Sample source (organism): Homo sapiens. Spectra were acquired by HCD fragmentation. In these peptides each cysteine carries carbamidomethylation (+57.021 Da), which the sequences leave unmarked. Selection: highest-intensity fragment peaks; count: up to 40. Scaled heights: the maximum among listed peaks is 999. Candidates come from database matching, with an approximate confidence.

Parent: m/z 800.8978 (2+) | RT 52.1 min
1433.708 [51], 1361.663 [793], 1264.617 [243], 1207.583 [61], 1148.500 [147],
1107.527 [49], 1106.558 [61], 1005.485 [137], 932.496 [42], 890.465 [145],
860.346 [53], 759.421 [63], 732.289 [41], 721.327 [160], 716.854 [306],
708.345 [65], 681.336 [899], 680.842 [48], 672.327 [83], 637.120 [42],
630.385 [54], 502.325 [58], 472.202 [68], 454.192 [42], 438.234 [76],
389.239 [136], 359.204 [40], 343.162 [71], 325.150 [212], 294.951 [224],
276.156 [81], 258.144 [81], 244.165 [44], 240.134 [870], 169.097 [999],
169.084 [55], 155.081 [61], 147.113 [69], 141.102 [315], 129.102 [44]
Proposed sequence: PAAPGTTN[+0.9840]MEQLLEK
Reliability: 99%
Error: -0.2 ppm | Bond coverage: 12 of 14 | Source protein: Protein AF-17 (MLLT6, P55198) | Location: 695-709 | Neutral mass: 1599.781 Da | Order taken from the database: P1-A2
Annotation: 129.10 (y1-H2O+), 141.10 (a2+), 147.11 (y1+), 155.08 (internal PG), 169.10 (b2+), 240.13 (b3+), 258.14 (y2-H2O+), 276.16 (y2+), 389.24 (y3+), 472.20 (internal PGTTN[+0.9840]), 502.33 (y4+), 630.39 (y5+), 672.33 (y12-H2O++), 681.34 (y12++), 708.35 (y13-NH3++), 716.85 (y13++), 759.42 (y6+), 890.47 (y7+), 1005.49 (y8+), 1207.58 (y10+), 1264.62 (y11+), 1361.66 (y12+)